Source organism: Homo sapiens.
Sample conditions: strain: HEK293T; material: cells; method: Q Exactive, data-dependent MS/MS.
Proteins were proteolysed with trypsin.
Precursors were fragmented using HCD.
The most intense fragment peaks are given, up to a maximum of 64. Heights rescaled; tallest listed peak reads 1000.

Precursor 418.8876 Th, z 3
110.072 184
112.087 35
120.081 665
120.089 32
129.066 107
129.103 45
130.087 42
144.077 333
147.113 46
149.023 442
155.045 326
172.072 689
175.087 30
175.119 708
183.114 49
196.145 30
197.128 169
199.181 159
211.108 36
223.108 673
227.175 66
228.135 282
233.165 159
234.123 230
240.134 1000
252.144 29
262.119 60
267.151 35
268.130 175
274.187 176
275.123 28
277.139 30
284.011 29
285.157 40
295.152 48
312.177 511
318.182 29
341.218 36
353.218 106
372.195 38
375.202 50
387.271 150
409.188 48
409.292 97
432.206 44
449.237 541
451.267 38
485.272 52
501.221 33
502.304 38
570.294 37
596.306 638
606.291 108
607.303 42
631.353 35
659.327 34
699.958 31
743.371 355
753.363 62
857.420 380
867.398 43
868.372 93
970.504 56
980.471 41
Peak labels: 175.119 is y1 +R, 312.177 is y2 +H, 449.237 is y3 +H, 596.306 is y4 +F, 743.371 is y5 +F, 372.195 is y5^2+, 857.420 is y6 +N, 970.504 is y7 +L, 172.072 is b1 +[Carbamyl]-Q, 285.157 is b2 +I, 295.152 is y2-NH3, 432.206 is y3-NH3, 268.130 is b2-NH3, 144.077 is a1, 199.181 is int IL-CO, 227.175 is int IL, 228.135 is int LN, 234.123 is int NF-CO, 262.119 is int NF, 275.123 is int HH, 341.218 is int ILN, 375.202 is int LNF, 409.188 is int NFF, 110.072 is immonium H, 112.087 is immonium R-NH3, 120.081 is immonium F
Call: [Carbamyl]-QILNFFHHR, 0.99
PTMs: carbamylation on the N-terminus; Elemental formula: C58H83N19O13; Precursor mass error: -0.6 ppm; Protein: RAB7A-interacting MON1-CCZ1 complex subunit 1 (RIMOC1, A6NDU8); Location: 284-292; Taxon: Homo sapiens; Neutral mass: 1253.641 Da